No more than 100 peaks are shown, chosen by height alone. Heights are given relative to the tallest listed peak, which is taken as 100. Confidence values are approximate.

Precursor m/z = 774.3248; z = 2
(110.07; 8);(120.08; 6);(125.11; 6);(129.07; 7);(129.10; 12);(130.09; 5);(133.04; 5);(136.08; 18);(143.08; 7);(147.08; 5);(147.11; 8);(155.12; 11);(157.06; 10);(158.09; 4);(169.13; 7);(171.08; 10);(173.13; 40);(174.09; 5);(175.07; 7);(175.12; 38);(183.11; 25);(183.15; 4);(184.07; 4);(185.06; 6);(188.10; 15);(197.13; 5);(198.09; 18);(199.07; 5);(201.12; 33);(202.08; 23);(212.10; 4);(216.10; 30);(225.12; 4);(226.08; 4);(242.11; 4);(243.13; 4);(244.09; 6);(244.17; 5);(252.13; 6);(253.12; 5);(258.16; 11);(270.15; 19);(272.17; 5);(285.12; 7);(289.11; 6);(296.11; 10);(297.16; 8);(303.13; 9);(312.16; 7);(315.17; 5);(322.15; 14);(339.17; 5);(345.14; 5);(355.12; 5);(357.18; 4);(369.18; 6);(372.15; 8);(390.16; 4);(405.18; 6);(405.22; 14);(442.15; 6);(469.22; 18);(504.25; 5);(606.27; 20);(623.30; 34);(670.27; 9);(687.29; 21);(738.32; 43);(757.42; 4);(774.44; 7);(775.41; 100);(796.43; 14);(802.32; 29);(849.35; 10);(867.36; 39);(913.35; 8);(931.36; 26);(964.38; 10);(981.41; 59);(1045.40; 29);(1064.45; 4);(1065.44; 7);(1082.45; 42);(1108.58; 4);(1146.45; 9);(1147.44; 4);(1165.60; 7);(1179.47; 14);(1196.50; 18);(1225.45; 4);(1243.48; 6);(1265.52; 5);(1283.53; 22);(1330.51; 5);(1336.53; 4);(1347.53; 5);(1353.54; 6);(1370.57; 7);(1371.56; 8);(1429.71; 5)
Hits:
1) LSSNTNEDW[+31.9898]FM[+15.9949]R, probable, 90%
Mods: dioxidation on W9 and oxidation on M11; Elemental formula: C64H94N18O25S; Monoisotopic mass: 1546.6358 Da; Error: -0.5 ppm; Intensity explained: 53%; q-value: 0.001; Protein's organism: Spodoptera frugiperda; Measured neutral mass: 1546.635 Da; Residues the ladder does not order: L1-S2, S3-N4
Identified fragments:
981.41,y7-CH4SO
738.32,y5-CH4SO
1082.45,y8-CH4SO
173.13,a2
867.36,y6-CH4SO
175.12,y1
623.30,y4-CH4SO
201.12,b2
1045.40,y7
802.32,y5
931.36,y6
183.11,b2-H2O
1283.53,y10-CH4SO
687.29,y4
270.15,b3-H2O
469.22,y3
1196.50,y9-CH4SO
322.15,y2
405.22,y3-CH4SO
258.16,y2-CH4SO
303.13,int(SNT)
670.27,y4-NH3
1146.45,y8
913.35,y6-H2O
1371.56,y11-CH4SO 13C
285.12,int(SNT-H2O)
1370.57,y11-CH4SO
1243.48,y9-NH3
120.08,Imm-F
289.11,int(SSN)
345.14,int(TNE)
1347.53,y10
158.09,y1-NH3
390.16,int(SSNT)

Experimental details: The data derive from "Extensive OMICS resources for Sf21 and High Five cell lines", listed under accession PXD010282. Species in the dataset: Spodoptera frugiperda and Trichoplusia ni. Sample conditions: strain: Sf21; material: cells; extract: tryptic peptides, high pH reversed-phase prefractionated; method: MaxQuant Andromeda peak list, HCD FTMS. Cleavage enzyme: trypsin. Peaks come from MaxQuant's processed lists, in which most multiply charged fragments are given as 1+.